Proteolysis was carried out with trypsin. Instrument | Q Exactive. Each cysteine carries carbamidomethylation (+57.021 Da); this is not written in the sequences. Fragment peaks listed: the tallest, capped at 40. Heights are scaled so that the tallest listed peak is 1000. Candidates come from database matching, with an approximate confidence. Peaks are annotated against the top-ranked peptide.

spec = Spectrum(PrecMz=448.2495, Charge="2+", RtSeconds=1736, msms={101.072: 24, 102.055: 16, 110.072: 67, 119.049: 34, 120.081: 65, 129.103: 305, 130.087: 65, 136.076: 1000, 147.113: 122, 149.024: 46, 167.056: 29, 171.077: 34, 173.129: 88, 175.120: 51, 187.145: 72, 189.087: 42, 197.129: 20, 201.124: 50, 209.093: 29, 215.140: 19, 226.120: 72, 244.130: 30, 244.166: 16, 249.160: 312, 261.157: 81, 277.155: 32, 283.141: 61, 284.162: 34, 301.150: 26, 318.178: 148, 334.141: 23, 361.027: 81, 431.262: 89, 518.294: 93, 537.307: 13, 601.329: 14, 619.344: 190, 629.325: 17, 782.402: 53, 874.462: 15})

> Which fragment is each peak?
| m/z | ion |
|---|---|
| 147.11 | y1 |
| 261.16 | y2 |
| 318.18 | y3 |
| 431.26 | y4 |
| 518.29 | y5 |
| 619.34 | y6 |
| 782.40 | y7 |
| 277.16 | b2 |
| 129.10 | y1-18 |
| 130.09 | y1-17 |
| 244.13 | y2-17 |
| 301.15 | y3-17 |
| 601.33 | y6-18 |
| 249.16 | a2 |
| 171.08 | TS-18 internal |
| 173.13 | SL-28 internal |
| 189.09 | TS internal |
| 201.12 | SL internal |
| 136.08 | imm(Y) |

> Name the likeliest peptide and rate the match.
LYTSLGNK
Match probability: 99%

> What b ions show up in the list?
b2.